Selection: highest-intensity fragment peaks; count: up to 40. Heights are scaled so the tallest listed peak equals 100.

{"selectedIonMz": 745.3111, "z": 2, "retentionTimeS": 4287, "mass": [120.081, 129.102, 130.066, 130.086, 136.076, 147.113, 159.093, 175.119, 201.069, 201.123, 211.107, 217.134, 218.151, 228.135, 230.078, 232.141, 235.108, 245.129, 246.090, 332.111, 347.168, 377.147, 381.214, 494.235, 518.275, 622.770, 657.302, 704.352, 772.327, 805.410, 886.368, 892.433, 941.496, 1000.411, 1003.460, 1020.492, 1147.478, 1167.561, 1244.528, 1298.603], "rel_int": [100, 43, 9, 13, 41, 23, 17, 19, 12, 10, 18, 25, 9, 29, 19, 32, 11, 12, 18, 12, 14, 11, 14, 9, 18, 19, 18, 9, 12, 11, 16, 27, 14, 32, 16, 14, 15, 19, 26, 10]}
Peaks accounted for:
ion	m/z
y1	175.119
y2	232.141
y3	347.168
y4	494.235
y5	657.302
y6	772.327
y7	886.368
y8	1000.411
y9	1147.478
y10	1244.528
y10++	622.770
b2	246.090
int PF-CO	217.134
int ND	230.078
int PF	245.129
imm(F)	120.081
imm(Y)	136.076
Best candidate: MNPFNNDYFN[+0.9840]GR, probability 99%
PTMs: deamidation on N10 | Chemical formula: C65H88N18O21S | Theoretical neutral mass: 1488.6092 Da | Matched intensity: 54% | Cleavages seen: 10 of 11 | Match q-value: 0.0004 | Taxon: Dicentrarchus labrax | Observed mass: 1488.608 Da

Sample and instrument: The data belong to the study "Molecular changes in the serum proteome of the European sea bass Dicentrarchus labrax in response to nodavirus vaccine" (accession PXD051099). Species sampled: Dicentrarchus labrax. Sample conditions: material: blood serum. Enzyme used for proteolysis: trypsin. Source instrument: Orbitrap Exploris 480.